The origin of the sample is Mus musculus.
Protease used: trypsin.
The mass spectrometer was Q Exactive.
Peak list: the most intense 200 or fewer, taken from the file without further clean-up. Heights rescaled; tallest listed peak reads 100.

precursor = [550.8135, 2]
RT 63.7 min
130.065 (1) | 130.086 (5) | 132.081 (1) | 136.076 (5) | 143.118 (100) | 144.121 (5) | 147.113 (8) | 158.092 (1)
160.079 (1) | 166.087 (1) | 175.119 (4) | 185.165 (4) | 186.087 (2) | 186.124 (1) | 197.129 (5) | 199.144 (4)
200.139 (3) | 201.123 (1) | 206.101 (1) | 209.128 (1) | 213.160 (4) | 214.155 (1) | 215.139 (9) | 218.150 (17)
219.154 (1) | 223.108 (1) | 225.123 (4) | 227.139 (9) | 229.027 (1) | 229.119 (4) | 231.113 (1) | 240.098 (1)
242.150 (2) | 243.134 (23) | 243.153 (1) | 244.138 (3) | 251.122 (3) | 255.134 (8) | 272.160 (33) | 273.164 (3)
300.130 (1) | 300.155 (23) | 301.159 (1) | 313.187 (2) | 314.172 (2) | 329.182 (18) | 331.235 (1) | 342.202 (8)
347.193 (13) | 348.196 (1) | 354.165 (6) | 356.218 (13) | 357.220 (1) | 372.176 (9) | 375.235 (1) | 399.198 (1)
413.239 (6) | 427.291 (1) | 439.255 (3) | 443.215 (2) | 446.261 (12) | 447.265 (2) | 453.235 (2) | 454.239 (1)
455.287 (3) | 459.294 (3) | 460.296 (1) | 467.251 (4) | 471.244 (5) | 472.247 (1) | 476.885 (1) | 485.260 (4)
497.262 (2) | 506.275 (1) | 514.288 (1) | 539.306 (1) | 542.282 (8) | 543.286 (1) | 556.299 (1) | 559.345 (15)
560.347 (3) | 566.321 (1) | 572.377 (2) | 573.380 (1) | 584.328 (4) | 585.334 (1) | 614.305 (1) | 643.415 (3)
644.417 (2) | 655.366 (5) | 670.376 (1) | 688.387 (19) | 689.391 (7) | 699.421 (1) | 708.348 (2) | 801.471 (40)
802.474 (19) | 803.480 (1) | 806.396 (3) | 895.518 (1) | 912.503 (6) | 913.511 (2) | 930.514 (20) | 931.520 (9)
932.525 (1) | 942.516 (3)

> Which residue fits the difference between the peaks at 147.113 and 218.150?
Spacing 71.037 -> alanine (A), residue mass 71.037.

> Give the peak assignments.
147.113 (y1 +K), 218.150 (y2 +A), 347.193 (y3 +E), 446.261 (y4 +V), 559.345 (y5 +L), 688.387 (y6 +E), 801.471 (y7 +L), 930.514 (y8 +E), 300.155 (b2 +[Carbamidomethyl]-IE), 413.239 (b3 +L), 542.282 (b4 +E), 655.366 (b5 +L), 130.086 (y1-NH3), 200.139 (y2-H2O), 201.123 (y2-NH3), 329.182 (y3-H2O), 670.376 (y6-H2O), 912.503 (y8-H2O), 143.118 (a1), 272.160 (a2), 514.288 (a4), 185.165 (internal-LV-CO), 213.160 (internal-LV), 215.139 (internal-EL-CO), 225.123 (internal-EL-H2O), 229.119 (internal-VE), 243.134 (internal-EL), 342.202 (internal-ELV), 354.165 (internal-ELE-H2O), 356.218 (internal-LEL), 372.176 (internal-ELE), 455.287 (internal-LELV), 471.244 (internal-ELVE), 485.260 (internal-ELEL), 144.121 (a1+i), 219.154 (y2+i), 244.138 (internal-EL+i), 273.164 (a2+i), 301.159 (b2+i), 348.196 (y3+i), 357.220 (internal-LEL+i), 447.265 (y4+i), 472.247 (internal-ELVE+i), 543.286 (b4+i), 560.347 (y5+i), 689.391 (y6+i), 802.474 (y7+i), 803.480 (y7+2i), 913.511 (y8-H2O+i), 931.520 (y8+i), 932.525 (y8+2i)

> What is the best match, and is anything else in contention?
[Carbamidomethyl]-IELELVEAK (prob. 0.85)

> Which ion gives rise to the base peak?
m/z 143.118 is assigned as a1, that is, the first residue (I), charge 1+, minus CO.

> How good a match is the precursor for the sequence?
The theoretical value, m/z 550.8135, yields a relative error of 0.0 ppm.

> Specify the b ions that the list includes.
b2, b3, b4 and b5.